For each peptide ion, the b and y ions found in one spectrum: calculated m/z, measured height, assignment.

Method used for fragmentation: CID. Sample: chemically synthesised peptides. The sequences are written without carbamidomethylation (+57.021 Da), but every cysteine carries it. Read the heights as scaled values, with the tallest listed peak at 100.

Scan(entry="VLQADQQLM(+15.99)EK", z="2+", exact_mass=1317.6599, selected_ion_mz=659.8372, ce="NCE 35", ms2=[(213.160, 7, "b2"), (276.155, 8, "y2"), (341.218, 19, "b3"), (396.700, 1, "y6²⁺"), (412.255, 9, "b4"), (423.191, 35, "y3"), (454.213, 2, "y7²⁺"), (527.282, 14, "b5"), (536.275, 37, "y4"), (553.761, 100, "y9²⁺"), (610.303, 21, "y10²⁺"), (664.333, 11, "y5"), (783.400, 9, "b7"), (792.392, 22, "y6"), (896.484, 18, "b8"), (907.419, 38, "y7"), (978.456, 63, "y8"), (1043.519, 11, "b9"), (1106.515, 22, "y9"), (1172.562, 7, "b10")])

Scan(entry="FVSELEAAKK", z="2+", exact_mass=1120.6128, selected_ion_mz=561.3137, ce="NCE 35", ms2=[(247.144, 17, "b2"), (275.208, 2, "y2"), (330.208, 2, "y6²⁺"), (334.176, 3, "b3"), (346.245, 3, "y3"), (417.282, 9, "y4"), (438.245, 34, "y8²⁺"), (463.219, 2, "b4"), (488.261, 13, "b9²⁺"), (546.325, 17, "y5"), (576.303, 2, "b5"), (659.409, 17, "y6"), (705.345, 3, "b6"), (776.383, 3, "b7"), (788.451, 9, "y7"), (847.420, 5, "b8"), (875.483, 100, "y8"), (974.552, 4, "y9"), (975.515, 3, "b9")])

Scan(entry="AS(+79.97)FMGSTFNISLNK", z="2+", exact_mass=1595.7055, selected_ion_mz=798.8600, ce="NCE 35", ms2=[(261.156, 11, "y2"), (374.240, 10, "y3"), (386.111, 5, "b3"), (461.272, 100, "y4"), (468.761, 1, "y8²⁺"), (512.277, 1, "y9²⁺"), (517.152, 8, "b4"), (574.356, 20, "y5"), (606.308, 6, "y11²⁺"), (661.205, 9, "b6"), (679.842, 19, "y12²⁺"), (688.399, 37, "y6"), (762.253, 6, "b7"), (763.341, 6, "y13²⁺"), (835.467, 33, "y7"), (909.321, 1, "b8"), (936.515, 38, "y8"), (1023.364, 27, "b9"), (1080.568, 70, "y10"), (1136.448, 17, "b10"), (1211.609, 19, "y11"), (1223.480, 3, "b11"), (1336.564, 4, "b12"), (1358.677, 2, "y12"), (1450.607, 3, "b13")])